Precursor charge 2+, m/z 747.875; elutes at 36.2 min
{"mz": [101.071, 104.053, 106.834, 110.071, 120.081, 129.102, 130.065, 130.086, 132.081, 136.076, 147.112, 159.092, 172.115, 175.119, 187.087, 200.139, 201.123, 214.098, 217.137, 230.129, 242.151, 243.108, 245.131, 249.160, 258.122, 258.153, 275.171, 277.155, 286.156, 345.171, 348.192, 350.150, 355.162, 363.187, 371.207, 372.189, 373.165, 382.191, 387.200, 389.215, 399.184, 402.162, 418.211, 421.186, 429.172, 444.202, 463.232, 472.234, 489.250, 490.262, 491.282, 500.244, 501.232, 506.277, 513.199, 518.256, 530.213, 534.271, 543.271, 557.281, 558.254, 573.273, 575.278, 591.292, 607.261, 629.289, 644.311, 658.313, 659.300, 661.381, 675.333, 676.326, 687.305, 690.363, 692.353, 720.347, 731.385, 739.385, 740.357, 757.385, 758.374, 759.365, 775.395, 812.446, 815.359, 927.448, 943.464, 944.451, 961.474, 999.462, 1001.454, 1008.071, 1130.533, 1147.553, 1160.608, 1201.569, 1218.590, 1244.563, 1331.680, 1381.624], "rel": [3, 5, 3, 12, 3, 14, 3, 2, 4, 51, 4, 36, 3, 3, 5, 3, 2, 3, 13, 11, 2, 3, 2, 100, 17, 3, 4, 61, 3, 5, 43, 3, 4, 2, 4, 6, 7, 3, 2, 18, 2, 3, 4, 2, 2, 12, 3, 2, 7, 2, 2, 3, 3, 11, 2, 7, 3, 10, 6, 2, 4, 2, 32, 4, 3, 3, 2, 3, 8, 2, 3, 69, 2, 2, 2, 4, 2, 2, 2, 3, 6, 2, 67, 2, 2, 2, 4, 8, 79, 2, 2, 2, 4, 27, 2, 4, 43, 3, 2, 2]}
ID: YIAWWVTGENQK
ID confidence: secure, 99%
Could also be: none in contention
Chemical formula: C71H99N17O19; Monoisotopic mass: 1493.7303 Da; Share of listed intensity explained: 84%; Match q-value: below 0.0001; Neutral mass: 1493.735 Da; Order not shown by the fragments: none
Ion assignments:
* 249.16 = a2
* 961.47 = y8
* 676.33 = y6
* 775.40 = y7
* 277.16 = b2
* 136.08 = Imm-Y
* 348.19 = b3
* 1218.59 = y10
* 159.09 = Imm-W
* 575.28 = y5
* 1147.55 = y9
* 389.22 = y3
* 258.12 = internal-AW
* 129.10 = y1-18
* 444.20 = internal-AWW
* 230.13 = internal-AW-28
* 506.28 = a4
* 534.27 = b4
* 944.45 = y8-17
* 659.30 = y6-17
* 518.26 = y4
* 373.17 = internal-WW
* 543.27 = internal-AWWV
* 758.37 = y7-17
* 372.19 = y3-17
* 345.17 = internal-WW-28
* 147.11 = y1
* 275.17 = y2
* 1130.53 = y9-17
* 558.25 = y5-17
* 720.35 = b5
* 1201.57 = y10-17
* 371.21 = y3-18
* 943.46 = y8-18
* 658.31 = y6-18
* 757.39 = y7-18
* 402.16 = internal-TGEN
* 286.16 = internal-WV
* 501.23 = y4-17
* 243.11 = internal-NQ
* 101.07 = Imm-Q
* 500.24 = y4-18
* 472.23 = y8-18^2+
* 692.35 = a5
* 387.20 = internal-WVT
* 201.12 = internal-VT
* 429.17 = internal-GENQ
* 130.09 = y1-17
* 1331.68 = y11

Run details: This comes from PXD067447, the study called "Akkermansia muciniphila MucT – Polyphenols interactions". The sample originates from Akkermansia muciniphila ATCC BAA-835. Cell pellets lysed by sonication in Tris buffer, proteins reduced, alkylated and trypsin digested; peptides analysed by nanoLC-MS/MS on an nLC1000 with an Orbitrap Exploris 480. The proteins underwent trypsin digestion. The instrument was Orbitrap Exploris 480, and the fragmentation method was HCD.